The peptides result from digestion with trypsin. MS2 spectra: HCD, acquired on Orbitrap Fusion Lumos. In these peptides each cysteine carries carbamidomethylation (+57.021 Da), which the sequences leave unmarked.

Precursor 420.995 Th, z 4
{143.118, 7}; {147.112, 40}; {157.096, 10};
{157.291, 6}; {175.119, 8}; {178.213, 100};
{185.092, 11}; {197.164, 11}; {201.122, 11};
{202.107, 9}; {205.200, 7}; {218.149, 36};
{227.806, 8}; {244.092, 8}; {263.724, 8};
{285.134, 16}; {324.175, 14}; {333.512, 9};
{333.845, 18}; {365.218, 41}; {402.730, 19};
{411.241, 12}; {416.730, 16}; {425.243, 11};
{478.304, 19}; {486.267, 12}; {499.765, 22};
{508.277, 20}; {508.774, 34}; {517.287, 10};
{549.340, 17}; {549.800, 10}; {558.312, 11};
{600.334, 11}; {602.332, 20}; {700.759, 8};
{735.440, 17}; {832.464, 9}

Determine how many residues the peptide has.
A total of 15 residues.

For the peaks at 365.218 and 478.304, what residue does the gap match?
The distance between the peaks is 113.086, which fits the residue mass of leucine or isoleucine (L/I), 113.084.

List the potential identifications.
KLSVHFHPSVALFAK
Certainty: firm, 99%

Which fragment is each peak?
y(1) +K at 147.112; y(2) +A at 218.149; y(3) +F at 365.218; y(4) +L at 478.304; y(5) +A at 549.340; y(7) +SV at 735.440; b(7)^2 at 425.243; b(9)^2 +PS at 517.287; b(11)^2 +VA at 602.332; y(2)-NH3 at 201.122; y(10)-H2O^2 at 549.800; b(7)-NH3^2 at 416.730; b(9)-H2O^2 at 508.277; b(9)-NH3^2 at 508.774; b(10)-NH3^2 at 558.312; PS-CO internal at 157.096; PS internal at 185.092; HF internal at 285.134